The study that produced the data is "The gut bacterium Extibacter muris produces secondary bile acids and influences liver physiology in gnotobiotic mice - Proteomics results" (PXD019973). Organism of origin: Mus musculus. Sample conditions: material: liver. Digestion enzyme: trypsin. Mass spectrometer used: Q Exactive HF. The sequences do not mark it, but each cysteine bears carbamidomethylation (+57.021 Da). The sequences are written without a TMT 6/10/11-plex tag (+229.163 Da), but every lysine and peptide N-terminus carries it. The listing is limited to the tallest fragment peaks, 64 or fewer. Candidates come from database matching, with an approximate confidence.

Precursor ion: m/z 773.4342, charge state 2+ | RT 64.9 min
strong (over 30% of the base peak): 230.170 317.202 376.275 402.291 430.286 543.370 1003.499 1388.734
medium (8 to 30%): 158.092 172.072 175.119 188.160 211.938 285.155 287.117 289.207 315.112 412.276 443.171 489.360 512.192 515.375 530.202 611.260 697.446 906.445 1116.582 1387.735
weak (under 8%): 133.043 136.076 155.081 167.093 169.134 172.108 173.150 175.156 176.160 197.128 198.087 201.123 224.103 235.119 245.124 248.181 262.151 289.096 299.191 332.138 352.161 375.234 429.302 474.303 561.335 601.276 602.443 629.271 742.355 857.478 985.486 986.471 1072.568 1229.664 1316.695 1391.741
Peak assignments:
m/z 175.119: y1
m/z 262.151: y2
m/z 375.234: y3
m/z 474.303: y4
m/z 561.335: y5
m/z 906.445: y8
m/z 1003.499: y9
m/z 1116.582: y10
m/z 1229.664: y11
m/z 317.202: b1
m/z 430.286: b2
m/z 543.370: b3
m/z 697.446: b5
m/z 857.478: b6
m/z 1072.568: b8
m/z 158.092: y1-NH3
m/z 245.124: y2-NH3
m/z 985.486: y9-H2O
m/z 986.471: y9-NH3
m/z 412.276: b2-H2O
m/z 289.207: a1
m/z 402.291: a2
m/z 515.375: a3
m/z 155.081: int(PG)
m/z 201.123: int(IS)
m/z 289.096: int(CQ)
m/z 315.112: int(PGC)
m/z 443.171: int(PGCQ)
m/z 530.202: int(PGCQS)
m/z 629.271: int(PGCQSV)
m/z 133.043: Imm-C(cam)
m/z 230.170: tag ion
Sequence: SLLPGCQSVISR 0.99
PTMs: only the fixed ones
Formula: C63[13C]4H117N18[15N]O20S
Precursor error: -0.6 ppm
Bonds covered: 11 of 11
Organism: Mus musculus
Observed mass: 1544.854 Da
Order not shown by the fragments: none